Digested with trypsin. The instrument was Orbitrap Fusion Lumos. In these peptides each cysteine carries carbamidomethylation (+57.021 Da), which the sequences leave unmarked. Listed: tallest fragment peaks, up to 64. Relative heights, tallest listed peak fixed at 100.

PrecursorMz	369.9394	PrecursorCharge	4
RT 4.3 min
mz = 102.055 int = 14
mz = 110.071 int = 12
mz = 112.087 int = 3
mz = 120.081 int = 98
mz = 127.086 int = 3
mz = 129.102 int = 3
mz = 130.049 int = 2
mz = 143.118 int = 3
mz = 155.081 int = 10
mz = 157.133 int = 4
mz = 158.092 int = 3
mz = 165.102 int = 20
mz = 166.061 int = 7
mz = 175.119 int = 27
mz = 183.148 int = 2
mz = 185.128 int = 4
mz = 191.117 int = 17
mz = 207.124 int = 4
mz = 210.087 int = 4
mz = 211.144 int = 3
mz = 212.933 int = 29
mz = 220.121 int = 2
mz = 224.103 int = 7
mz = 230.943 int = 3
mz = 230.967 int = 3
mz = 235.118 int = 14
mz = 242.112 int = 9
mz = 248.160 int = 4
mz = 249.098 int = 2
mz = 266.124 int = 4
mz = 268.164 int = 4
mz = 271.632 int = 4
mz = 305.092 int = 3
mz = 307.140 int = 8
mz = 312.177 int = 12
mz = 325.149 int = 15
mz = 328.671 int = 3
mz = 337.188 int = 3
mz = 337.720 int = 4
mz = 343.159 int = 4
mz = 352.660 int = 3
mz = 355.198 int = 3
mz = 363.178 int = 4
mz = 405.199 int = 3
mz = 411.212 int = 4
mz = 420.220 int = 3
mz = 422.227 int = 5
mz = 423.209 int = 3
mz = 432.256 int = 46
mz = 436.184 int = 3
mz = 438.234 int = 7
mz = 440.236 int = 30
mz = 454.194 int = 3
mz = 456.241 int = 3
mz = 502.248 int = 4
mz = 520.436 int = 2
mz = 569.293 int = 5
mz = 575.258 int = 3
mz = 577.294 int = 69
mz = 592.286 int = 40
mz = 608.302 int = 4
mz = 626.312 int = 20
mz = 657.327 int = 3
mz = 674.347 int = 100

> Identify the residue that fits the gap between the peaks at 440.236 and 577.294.
For a gap of 137.058, the match is histidine (H), with residue mass 137.059.

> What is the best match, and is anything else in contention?
IPGSTEAFPHQHR, probability 0.99

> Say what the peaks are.
| m/z | ion |
|---|---|
| 102.055 | imm(E) |
| 110.071 | imm(H) |
| 112.087 | imm(R-NH3) |
| 120.081 | imm(F) |
| 127.086 | int. PG-CO |
| 155.081 | int. PG |
| 158.092 | y1-NH3 |
| 175.119 | y1 |
| 183.148 | a2 |
| 207.124 | int. PH-CO |
| 211.144 | b2 |
| 224.103 | int. PGS-H2O |
| 235.118 | int. PH |
| 242.112 | int. PGS |
| 266.124 | int. HQ |
| 268.164 | b3 |
| 312.177 | y2 |
| 337.188 | b4-H2O |
| 343.159 | int. PGST |
| 355.198 | b4 |
| 363.178 | int. PHQ |
| 411.212 | y6++ |
| 422.227 | y3-H2O |
| 423.209 | y3-NH3 |
| 438.234 | b5-H2O |
| 440.236 | y3 |
| 456.241 | b5 |
| 502.248 | y8-H2O++ |
| 577.294 | y4 |
| 674.347 | y5 |

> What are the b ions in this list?
b2, b3, b4 and b5.

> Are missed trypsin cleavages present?
Missed cleavages: none.